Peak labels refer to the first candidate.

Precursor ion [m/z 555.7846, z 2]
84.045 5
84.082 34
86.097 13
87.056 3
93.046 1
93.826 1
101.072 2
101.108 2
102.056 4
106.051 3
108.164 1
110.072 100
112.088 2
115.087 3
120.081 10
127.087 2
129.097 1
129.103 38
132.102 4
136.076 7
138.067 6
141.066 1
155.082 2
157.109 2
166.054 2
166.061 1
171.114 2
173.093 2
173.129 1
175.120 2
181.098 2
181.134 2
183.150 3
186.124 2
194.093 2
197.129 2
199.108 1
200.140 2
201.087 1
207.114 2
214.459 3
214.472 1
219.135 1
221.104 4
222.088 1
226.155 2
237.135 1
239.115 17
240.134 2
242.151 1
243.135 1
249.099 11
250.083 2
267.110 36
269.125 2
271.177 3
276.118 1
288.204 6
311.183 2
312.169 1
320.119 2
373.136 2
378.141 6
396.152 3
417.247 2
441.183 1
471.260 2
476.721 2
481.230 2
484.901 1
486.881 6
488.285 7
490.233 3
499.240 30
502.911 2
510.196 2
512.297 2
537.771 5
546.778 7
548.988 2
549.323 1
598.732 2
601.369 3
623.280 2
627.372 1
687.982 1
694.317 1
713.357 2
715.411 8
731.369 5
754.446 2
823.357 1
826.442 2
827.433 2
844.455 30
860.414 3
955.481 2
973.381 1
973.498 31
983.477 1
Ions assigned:
132.102 y1
288.204 y2
417.247 y3
488.285 y4
601.369 y5
715.411 y6
844.455 y7
973.498 y8
267.110 b2
396.152 b3
510.196 b4
623.280 b5
694.317 b6
823.357 b7
490.233 b8++
271.177 y2-NH3
471.260 y4-NH3
826.442 y7-H2O
827.433 y7-NH3
955.481 y8-H2O
249.099 b2-H2O
378.141 b3-H2O
481.230 b8-H2O++
239.115 a2
546.778 p-H2O++
173.093 int. AE-CO
201.087 int. AE
373.136 int. EEN
84.045 immonium E-H2O
86.097 immonium L/I
87.056 immonium N
102.056 immonium E
110.072 immonium H
112.088 immonium R-NH3
Potential peptides:
#1 HEENLAERL (prob. 0.99)
Mass error: +7.3 ppm | Matched intensity: 58% | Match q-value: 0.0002 | Protein match: Protein PAT1 homolog 1 (PATL1, Q86TB9) | Taxon: Homo sapiens | Neutral mass: 1109.555 Da | Order not fixed by the main ion series: none

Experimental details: The sample material stems from Homo sapiens. The sample: strain: HAP1; material: cultured cells; extract: HLA class I immunopeptides (W6/32 immunoprecipitation). Digestion protocol: none (no protease). Data were collected with HCD fragmentation on Q Exactive HF.